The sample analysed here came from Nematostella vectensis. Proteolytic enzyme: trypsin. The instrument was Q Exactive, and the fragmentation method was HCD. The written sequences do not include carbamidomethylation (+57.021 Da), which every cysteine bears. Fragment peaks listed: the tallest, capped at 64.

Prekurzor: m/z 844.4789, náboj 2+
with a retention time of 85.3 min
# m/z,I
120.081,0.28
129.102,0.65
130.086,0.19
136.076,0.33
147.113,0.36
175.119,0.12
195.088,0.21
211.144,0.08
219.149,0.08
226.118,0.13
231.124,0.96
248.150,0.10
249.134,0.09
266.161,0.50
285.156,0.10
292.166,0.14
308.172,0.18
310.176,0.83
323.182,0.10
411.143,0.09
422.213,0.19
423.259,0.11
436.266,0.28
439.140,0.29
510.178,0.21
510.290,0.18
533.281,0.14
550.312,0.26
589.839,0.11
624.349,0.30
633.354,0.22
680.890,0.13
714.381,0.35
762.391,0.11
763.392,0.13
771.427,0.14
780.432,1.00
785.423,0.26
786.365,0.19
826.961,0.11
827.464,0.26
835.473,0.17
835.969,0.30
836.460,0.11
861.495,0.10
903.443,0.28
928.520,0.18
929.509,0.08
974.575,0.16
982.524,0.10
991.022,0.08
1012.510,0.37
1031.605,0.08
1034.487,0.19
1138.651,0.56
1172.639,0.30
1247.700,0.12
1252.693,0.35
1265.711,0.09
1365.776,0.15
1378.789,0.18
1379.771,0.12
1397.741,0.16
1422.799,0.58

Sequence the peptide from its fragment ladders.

Precursor m/z 844.4789, charge 2+, neutral mass 1686.943 Da.

y fragments, read from the C-terminus, starting with one water and one proton (19.018):
y1 147.113: +128.095 = K
y2 310.176: +163.063 = Y
y3 423.259: +113.083 = L/I
y4 510.290: +87.031 = S
y6 714.381: +204.091 = a gap, perhaps F + G
y7 827.464: +113.083 = L/I
y8 928.520: +101.056 = T
y10 1138.651: +210.131 = a gap, perhaps L/I + P
y11 1252.693: +114.042 = N
y12 1365.776: +113.083 = L/I
y13 1422.799: +57.023 = G
Last y ion to whole peptide (MH+): 265.15 = a gap, perhaps H + K

Take a proton (1.007) as the start and read the b series from the N-terminus:
b2 266.161: +265.154 = a gap, perhaps H + K
b3 323.182: +57.021 = G
b4 436.266: +113.084 = L/I
b5 550.312: +114.046 = N
b ion 861.495: +311.183 = a gap of unknown composition
b ion 974.575: +113.080 = L/I
b ion 1031.605: +57.030 = G
b ion 1378.789: +347.184 = a gap of unknown composition
Difference between MH+ less water and the last b ion: 291.15 = a gap, perhaps K + Y

The complement of y 510.290 lies 147.06 from b 1031.605: F

Partial sequence: {265.154}GLN{210.131}TLGFSLYK. Mass does not tell L from I, so L stands for either.

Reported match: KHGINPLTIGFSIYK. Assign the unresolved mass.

265.154 Da is KH, whose residues add up to 265.154.
210.131 Da is PL, whose residues add up to 210.137.
The peptide's calculated mass is 1686.946 Da.

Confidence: high
Peak assignments: y1 = 147.11 | y2 = 310.18 | y3 = 423.26 | y4 = 510.29 | y6 = 714.38 | y7 = 827.46 | y8 = 928.52 | y10 = 1138.65 | y11 = 1252.69 | y12 = 1365.78 | y13 = 1422.80 | y14 2+ = 780.43 | b2 = 266.16 | b3 = 323.18 | b4 = 436.27 | b5 = 550.31 | b8 = 861.50 | b9 = 974.58 | b10 = 1031.61 | b11 2+ = 589.84 | b12 2+ = 633.35 | b13 = 1378.79 | b14 2+ = 771.43 | y1-H2O = 129.10 | y1-NH3 = 130.09 | y2-H2O = 292.17 | b2-H2O = 248.15 | b2-NH3 = 249.13 | b5-NH3 = 533.28 | b12-H2O = 1247.70 | b12-H2O 2+ = 624.35 | b13-H2O 2+ = 680.89 | parent-H2O 2+ = 835.47 | parent-NH3 2+ = 835.97 | HG internal = 195.09 | PL internal = 211.14 | GIN internal = 285.16 | HGI internal = 308.17 | HGIN internal = 422.21 | Imm-F = 120.08 | Imm-Y = 136.08